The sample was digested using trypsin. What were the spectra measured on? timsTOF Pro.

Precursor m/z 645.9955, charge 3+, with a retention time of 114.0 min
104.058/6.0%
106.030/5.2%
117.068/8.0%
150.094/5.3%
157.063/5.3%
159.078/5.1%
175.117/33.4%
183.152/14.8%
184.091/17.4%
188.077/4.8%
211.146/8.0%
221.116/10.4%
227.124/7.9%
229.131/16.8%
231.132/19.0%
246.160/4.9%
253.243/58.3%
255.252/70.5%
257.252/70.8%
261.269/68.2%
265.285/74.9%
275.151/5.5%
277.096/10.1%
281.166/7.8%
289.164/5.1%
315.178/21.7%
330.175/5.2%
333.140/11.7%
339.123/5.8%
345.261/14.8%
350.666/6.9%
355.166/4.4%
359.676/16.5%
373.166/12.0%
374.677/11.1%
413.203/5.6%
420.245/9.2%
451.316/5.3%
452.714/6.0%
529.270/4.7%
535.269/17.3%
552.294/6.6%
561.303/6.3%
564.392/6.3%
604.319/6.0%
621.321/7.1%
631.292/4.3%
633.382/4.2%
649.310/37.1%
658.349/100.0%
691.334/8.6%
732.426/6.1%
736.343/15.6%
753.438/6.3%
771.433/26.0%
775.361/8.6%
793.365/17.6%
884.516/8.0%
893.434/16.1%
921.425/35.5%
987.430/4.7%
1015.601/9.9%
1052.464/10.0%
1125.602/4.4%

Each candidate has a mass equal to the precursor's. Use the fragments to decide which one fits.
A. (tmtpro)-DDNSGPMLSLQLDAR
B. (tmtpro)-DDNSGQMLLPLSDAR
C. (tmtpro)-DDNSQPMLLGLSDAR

(tmtpro)-DDNSGQMLLPLSDAR, listed as B. b and y ions matched in the spectrum: 7 for A, 13 for B and 7 for C.

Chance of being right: 99%
Fragment matches: y1 175.117, y2 246.160, y5 561.303, y6 658.349, y7 771.433, y8 884.516, b1 420.245, b2 535.269, b3 649.310, b4 736.343, b5 793.365, b6 921.425, b7 1052.464, y2-NH3 229.131, y7-H2O 753.438, y10-H2O 1125.602, b3-H2O 631.292, b5-H2O 775.361, a3 621.321, a6 893.434, int. PLSD 413.203